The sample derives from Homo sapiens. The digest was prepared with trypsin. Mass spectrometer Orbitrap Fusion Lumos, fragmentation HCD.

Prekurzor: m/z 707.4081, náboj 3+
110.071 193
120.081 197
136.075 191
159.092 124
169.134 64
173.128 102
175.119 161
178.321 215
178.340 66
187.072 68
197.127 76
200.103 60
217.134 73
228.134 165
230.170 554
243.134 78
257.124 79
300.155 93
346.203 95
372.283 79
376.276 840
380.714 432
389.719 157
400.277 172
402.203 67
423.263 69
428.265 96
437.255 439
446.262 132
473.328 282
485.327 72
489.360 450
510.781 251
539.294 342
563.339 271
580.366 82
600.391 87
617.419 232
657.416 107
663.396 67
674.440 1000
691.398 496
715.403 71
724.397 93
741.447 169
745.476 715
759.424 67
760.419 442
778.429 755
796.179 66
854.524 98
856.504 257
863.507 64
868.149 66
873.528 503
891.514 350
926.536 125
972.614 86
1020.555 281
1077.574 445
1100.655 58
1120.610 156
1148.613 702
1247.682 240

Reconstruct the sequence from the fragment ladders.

The neutral mass calculated from the precursor m/z 707.4081 and charge 3+ is 2119.202 Da.

y series | from C-terminus | start H2O + H+ (19.018):
y1 376.276: +357.258 = K(+229.16)
y2 489.360: +113.084 = L/I
y3 617.419: +128.059 = Q
y4 674.440: +57.021 = G
y5 745.476: +71.036 = A
y6 873.528: +128.052 = Q
y(n) 1100.655: +227.127 = a gap (could be A + R, or L/I + N, or Q + V, in either order)
Gap from the last y ion to MH+: 1019.55 = a stretch that the mass alone does not identify

b series, read from the N-terminus, starting from a proton (1.007):
b2 400.277: +399.270 = a gap (could be A + V, or G + L/I, after taking off the terminal +229.16, in either order)
b3 563.339: +163.062 = Y
b4 691.398: +128.059 = Q
b5 778.429: +87.031 = S
b6 891.514: +113.085 = L/I
b7 1020.555: +129.041 = E
b8 1077.574: +57.019 = G
b9 1148.613: +71.039 = A
b10 1247.682: +99.069 = V

The steps fix [gap 399.270]YQSLEGAVQAGQLK[+229.1629], where a mass stands for residues that they leave open. Any L could be I.

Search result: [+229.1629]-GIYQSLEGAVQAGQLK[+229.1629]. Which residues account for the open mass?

[+229.1629]-GI accounts for the 399.270 gap (calc. 399.268).
Peptide mass: 2119.204 Da (calculated).

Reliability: 0.99
Matched peaks: imm. Y (136.075), int(EG) (187.072), int(QA) (200.103), int(VQ) (228.134), tag ion (230.170), int(LE) (243.134), int(QAG) (257.124), int(LEG) (300.155), a2 (372.283), y1 (376.276), b2 (400.277), y2 (489.360), b3 (563.339), y3-NH3 (600.391), y3 (617.419), y4-NH3 (657.416), y4 (674.440), b4 (691.398), y5 (745.476), b5-H2O (760.419), b5 (778.429), y6-NH3 (856.504), y6 (873.528), b6 (891.514), b7 (1020.555), b8 (1077.574), y9 (1100.655), b9 (1148.613), b10 (1247.682)